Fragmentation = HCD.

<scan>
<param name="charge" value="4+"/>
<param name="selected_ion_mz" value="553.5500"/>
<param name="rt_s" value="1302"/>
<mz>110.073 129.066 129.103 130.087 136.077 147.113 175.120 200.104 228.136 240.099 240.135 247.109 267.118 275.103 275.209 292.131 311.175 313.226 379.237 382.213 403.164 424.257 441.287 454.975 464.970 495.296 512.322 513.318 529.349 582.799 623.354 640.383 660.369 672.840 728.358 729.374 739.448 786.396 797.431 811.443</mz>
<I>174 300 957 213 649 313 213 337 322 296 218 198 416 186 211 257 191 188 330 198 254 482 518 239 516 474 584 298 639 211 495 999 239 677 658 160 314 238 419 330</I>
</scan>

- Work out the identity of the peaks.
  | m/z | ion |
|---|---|
| 110.073 | imm(H) |
| 129.103 | y1-H2O |
| 130.087 | y1-NH3 |
| 136.077 | imm(Y) |
| 147.113 | y1 |
| 200.104 | internal QA |
| 228.136 | internal QV |
| 275.209 | y2 |
| 292.131 | internal QY |
| 313.226 | b3 |
| 424.257 | b4-NH3 |
| 441.287 | b4 |
| 495.296 | b5-NH3 |
| 512.322 | b5 |
| 513.318 | y4-H2O |
| 582.799 | y9-NH3++ |
| 623.354 | b6-NH3 |
| 640.383 | b6 |
| 660.369 | y5 |
| 672.840 | y10++ |
| 728.358 | y11-NH3++ |
| 739.448 | b7 |
| 786.396 | y12++ |
| 797.431 | y6 |

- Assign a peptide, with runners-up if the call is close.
  1. KALQAQVQYQQQHEQQKK 99%

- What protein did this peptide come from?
  Spindle assembly abnormal protein 6 homolog (SASS6, Q6UVJ0), residues 220 to 237.

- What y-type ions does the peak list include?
  y1, y2, y5, y6, y10 and y12.

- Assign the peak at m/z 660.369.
  The ion at m/z 660.369 is y5, corresponding to the last 5 residues (EQQKK), charge 1+.